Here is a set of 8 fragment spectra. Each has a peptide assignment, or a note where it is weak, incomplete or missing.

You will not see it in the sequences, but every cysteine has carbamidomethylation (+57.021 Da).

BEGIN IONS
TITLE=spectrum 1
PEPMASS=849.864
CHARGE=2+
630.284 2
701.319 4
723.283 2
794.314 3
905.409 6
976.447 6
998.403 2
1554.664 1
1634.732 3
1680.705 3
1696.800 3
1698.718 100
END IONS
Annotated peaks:
y6: 630.28
y7: 701.32
b6: 723.28
b7: 794.31
y9: 905.41
y10: 976.45
b9: 998.40
y14: 1554.66
parent: 1698.72
Proposed sequence: GSGM[Oxidation]CK[hydroxyisobutyryl]AGFAGDDAPR, tentative

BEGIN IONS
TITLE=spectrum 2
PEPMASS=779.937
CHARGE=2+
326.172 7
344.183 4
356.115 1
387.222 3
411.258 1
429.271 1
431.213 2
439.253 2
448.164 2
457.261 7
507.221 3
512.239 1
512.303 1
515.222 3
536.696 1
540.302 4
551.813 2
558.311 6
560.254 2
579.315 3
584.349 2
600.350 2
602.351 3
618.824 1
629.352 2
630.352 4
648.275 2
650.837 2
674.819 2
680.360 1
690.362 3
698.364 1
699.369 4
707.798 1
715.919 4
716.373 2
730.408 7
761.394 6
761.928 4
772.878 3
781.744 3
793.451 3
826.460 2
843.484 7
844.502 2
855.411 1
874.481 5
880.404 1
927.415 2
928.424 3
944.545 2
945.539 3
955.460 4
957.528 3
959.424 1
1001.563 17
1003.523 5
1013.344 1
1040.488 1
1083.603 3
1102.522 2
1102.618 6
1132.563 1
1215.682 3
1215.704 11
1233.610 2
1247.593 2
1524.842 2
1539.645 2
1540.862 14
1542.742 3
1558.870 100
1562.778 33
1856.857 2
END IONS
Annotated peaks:
b2-H2O: 326.17
b2: 344.18
a3: 429.27
b3-H2O: 439.25
b3: 457.26
b4-H2O: 540.30
y10^2+: 551.81
b4: 558.31
y5-H2O: 584.35
y5: 602.35
b6-H2O: 698.36
b6-NH3: 699.37
b6: 716.37
y6: 730.41
y7-NH3: 826.46
y7: 843.48
y8: 944.55
b8: 957.53
y9: 1001.56
y10: 1102.62
y11: 1215.70
parent: 1558.87
Proposed sequence: EK[hydroxyisobutyryl]LTGTIQNDILK, good
Calculated monoisotopic mass: 1557.8614 Da
Explained intensity: 55%
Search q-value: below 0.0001
Stretches of unproven order: E1-K2, N9-K13

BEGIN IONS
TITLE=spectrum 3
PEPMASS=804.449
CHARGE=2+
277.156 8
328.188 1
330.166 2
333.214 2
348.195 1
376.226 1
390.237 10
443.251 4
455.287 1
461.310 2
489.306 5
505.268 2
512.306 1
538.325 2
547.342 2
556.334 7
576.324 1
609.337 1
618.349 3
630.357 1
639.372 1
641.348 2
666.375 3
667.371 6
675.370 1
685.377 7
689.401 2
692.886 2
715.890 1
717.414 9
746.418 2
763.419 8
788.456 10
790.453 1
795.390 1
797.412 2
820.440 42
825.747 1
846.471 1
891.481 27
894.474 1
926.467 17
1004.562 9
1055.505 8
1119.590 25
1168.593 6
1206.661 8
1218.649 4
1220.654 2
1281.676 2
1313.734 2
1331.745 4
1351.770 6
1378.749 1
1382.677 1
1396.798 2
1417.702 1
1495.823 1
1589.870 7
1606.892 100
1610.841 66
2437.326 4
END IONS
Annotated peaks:
b2: 277.16
int LVD: 328.19
y3: 333.21
int YLV: 376.23
b3: 390.24
int EK[hydroxyisobutyryl]V: 443.25
a4: 461.31
b4: 489.31
y4: 547.34
y12^2+: 666.38
b6: 717.41
y6: 763.42
b7: 788.46
y7: 820.44
y8: 891.48
y9: 1004.56
y10: 1119.59
y11: 1218.65
y12-H2O: 1313.73
y12: 1331.75
Proposed sequence: LYLVDLAGSEK[hydroxyisobutyryl]VSK, good
Calculated monoisotopic mass: 1606.8818 Da
Explained intensity: 38%
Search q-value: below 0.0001
Stretches of unproven order: L1-Y2, S9-E10, V12-K14

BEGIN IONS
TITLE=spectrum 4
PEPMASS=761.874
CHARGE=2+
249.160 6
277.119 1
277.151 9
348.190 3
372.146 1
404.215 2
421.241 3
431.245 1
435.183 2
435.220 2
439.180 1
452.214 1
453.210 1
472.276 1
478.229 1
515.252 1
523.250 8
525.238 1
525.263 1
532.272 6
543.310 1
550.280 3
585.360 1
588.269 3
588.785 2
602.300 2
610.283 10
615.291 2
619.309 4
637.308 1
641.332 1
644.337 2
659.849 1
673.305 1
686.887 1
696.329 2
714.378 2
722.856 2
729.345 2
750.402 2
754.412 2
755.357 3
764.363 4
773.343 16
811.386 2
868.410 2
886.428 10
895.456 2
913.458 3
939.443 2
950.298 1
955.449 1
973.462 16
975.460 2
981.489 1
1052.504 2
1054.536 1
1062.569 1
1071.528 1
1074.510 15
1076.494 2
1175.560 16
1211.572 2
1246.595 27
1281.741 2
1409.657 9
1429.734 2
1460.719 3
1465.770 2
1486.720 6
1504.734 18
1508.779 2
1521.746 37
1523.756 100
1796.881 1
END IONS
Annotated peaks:
a2: 249.16
b2: 277.15
b3: 348.19
y3-NH3: 435.18
int LYSA: 435.22
y3: 452.21
y8-H2O^2+: 478.23
y4: 523.25
b5-H2O: 532.27
b5: 550.28
y5: 610.28
y11-NH3^2+: 615.29
b6-H2O: 619.31
b6: 637.31
y12-H2O^2+: 696.33
b7: 750.40
y6: 773.34
y7-H2O: 868.41
y7: 886.43
b8-H2O: 895.46
b8: 913.46
y8-H2O: 955.45
y8: 973.46
b10: 1071.53
y9: 1074.51
y10: 1175.56
y11: 1246.60
y12: 1409.66
Proposed sequence: LYATTSLYSAW[Trp->Kynurenin]DK, good
Calculated monoisotopic mass: 1521.7351 Da
Explained intensity: 43%
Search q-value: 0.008
Stretches of unproven order: W11-K13

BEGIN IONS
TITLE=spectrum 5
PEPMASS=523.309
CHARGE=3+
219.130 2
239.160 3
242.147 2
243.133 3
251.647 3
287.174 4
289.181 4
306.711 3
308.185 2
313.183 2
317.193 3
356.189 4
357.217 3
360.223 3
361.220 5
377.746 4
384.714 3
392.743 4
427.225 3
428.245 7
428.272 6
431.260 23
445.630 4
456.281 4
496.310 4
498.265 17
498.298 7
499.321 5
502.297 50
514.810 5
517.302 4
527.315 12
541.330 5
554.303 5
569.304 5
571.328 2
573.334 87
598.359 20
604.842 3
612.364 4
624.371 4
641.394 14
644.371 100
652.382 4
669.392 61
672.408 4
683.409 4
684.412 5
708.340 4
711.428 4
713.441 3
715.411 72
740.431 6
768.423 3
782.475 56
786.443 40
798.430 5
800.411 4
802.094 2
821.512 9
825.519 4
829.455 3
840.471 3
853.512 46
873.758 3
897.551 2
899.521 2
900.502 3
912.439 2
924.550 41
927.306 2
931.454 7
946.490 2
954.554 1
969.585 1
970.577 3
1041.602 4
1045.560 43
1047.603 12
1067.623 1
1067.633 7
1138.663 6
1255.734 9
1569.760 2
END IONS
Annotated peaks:
b3: 242.15
y7^2+: 287.17
b4: 313.18
y4: 360.22
y5: 431.26
int AVAK[hydroxyisobutyryl]: 456.28
b11^2+: 498.30
a5: 499.32
y6: 502.30
parent-H2O^3+: 517.30
b5: 527.32
y7: 573.33
b6: 598.36
a7: 641.39
y8: 644.37
b7: 669.39
y9: 715.41
y17-NH3^2+: 740.43
b8: 782.48
y10: 786.44
a9: 825.52
b9: 853.51
y11: 899.52
b10: 924.55
y12: 970.58
y13: 1041.60
y14: 1255.73
Proposed sequence: AAVAK[hydroxyisobutyryl]AAIAAAAAAAAAK, good
Calculated monoisotopic mass: 1566.9093 Da
Explained intensity: 71%
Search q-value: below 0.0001
Stretches of unproven order: A1-V3, A15-K18

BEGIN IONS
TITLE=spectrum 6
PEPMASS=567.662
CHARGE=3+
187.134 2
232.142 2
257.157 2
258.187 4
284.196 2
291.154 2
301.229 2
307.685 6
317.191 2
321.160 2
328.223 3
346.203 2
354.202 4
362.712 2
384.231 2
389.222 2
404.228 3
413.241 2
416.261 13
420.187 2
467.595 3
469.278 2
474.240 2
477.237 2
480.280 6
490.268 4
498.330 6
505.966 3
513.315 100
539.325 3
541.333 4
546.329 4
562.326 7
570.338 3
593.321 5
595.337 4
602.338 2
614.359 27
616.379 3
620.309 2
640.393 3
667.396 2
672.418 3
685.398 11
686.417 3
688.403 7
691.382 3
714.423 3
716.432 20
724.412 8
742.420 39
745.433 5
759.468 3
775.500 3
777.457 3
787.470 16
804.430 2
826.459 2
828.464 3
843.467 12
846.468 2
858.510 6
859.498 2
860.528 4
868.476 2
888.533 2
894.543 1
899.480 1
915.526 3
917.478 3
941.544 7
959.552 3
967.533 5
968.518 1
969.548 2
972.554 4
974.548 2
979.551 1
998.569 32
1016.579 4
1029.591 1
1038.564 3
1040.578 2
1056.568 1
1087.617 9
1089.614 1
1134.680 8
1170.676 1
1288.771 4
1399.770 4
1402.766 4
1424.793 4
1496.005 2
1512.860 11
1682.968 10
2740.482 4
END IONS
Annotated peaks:
y2: 232.14
y5^2+: 257.16
b3: 284.20
y6^2+: 307.69
int LK[hydroxyisobutyryl]: 328.22
y8-H2O^2+: 362.71
y4: 416.26
b9^2+: 480.28
b4: 498.33
y5: 513.32
int LK[hydroxyisobutyryl]FA: 546.33
y13-H2O^2+: 593.32
y13^2+: 602.34
y6: 614.36
y7-H2O: 667.40
y7: 685.40
b14-NH3^2+: 691.38
b6: 716.43
y8-H2O: 724.41
y8: 742.42
b7: 787.47
y9: 843.47
b8: 858.51
b9-H2O: 941.54
b9: 959.55
y11-H2O: 967.53
y11-NH3: 968.52
b10-H2O: 998.57
b10: 1016.58
y12-H2O: 1038.56
y12: 1056.57
b11: 1087.62
y14-H2O: 1399.77
y15-H2O: 1512.86
Proposed sequence: AVLK[hydroxyisobutyryl]FAAATGATPIAGR, good
Calculated monoisotopic mass: 1699.9621 Da
Explained intensity: 68%
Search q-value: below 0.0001
Stretches of unproven order: A1-L3, I14-A15, G16-R17

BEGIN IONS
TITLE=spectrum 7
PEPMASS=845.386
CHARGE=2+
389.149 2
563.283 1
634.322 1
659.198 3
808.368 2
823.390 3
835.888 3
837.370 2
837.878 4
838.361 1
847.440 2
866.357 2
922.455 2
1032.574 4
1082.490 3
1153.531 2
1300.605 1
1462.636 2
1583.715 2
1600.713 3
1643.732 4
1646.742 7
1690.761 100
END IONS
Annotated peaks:
b3: 389.15
y4-NH3: 634.32
y6: 823.39
a7: 838.36
b7: 866.36
y7: 922.46
y8: 1082.49
y9: 1153.53
y10: 1300.61
Proposed sequence: EVCFACVDGK[Lactyl]EFR at M+1, tentative

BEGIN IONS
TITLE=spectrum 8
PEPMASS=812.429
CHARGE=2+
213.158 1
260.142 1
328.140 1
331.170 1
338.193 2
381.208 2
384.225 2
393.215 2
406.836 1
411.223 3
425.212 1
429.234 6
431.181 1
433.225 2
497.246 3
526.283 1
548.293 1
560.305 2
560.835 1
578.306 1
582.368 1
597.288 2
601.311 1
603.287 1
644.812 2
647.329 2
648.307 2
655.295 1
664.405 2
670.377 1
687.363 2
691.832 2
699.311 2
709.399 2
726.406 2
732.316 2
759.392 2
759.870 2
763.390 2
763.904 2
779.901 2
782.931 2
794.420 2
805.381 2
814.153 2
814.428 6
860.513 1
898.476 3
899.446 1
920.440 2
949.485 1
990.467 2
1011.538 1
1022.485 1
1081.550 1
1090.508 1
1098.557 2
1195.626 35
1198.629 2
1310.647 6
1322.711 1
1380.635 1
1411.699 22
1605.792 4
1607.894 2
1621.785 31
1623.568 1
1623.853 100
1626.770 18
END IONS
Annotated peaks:
b2: 213.16
y3: 381.21
b4-H2O: 411.22
b4: 429.23
b5: 526.28
y5: 597.29
b7: 726.41
y8: 1011.54
y9-NH3: 1081.55
y9: 1098.56
y10: 1195.63
y11: 1310.65
y12: 1411.70
parent: 1623.85
Proposed sequence: VITDPSLSK[hydroxyisobutyryl]TDSFK, good; or VITDPSLSKTDSFK[hydroxyisobutyryl], speculative
Calculated monoisotopic mass: 1622.8403 Da
Explained intensity: 57%
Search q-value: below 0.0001
Stretches of unproven order: V1-I2, S8-K9, T10-D11, S12-K14

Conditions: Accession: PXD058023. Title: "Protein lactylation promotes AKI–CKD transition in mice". The sample under study is from Mus musculus. The study asks whether protein lactylation drives the transition from acute kidney injury to chronic kidney disease in mice. Severe and moderate ischemic AKI models (35 or 25 min bilateral renal ischemia) were compared, and the lactylome of kidney tissue was profiled over time after injury. Cleavage enzyme: trypsin. Instrument: timsTOF Pro. Note that fragments of known charge are reported as if singly charged.